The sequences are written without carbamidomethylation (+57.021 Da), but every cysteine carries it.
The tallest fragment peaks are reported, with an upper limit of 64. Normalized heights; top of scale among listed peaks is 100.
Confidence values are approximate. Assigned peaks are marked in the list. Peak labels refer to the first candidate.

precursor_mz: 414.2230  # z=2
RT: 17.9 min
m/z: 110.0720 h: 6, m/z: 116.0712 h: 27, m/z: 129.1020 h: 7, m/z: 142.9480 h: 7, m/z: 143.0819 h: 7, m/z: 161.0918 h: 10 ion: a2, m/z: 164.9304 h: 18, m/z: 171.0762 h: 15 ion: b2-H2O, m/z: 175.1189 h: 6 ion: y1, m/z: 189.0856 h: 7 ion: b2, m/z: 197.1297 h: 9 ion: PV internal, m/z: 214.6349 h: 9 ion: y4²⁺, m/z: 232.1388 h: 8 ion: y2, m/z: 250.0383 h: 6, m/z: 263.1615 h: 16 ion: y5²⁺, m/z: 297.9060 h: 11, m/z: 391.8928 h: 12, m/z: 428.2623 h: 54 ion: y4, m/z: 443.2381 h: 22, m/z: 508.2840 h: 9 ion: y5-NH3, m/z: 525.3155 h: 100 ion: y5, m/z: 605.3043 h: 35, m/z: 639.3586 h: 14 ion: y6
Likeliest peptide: STNPPVGR (secure, 99%)
Elemental formula: C34H58N12O12
Backbone bonds with an ion: 5 of 7
Peptide ends: one end was not made by the enzyme
Order not shown by the fragments: S1-T2, P5-V6

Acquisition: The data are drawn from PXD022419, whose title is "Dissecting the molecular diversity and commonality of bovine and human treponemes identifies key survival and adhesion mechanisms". Proteins were proteolysed with trypsin. Measurements were performed with Q Exactive as the instrument.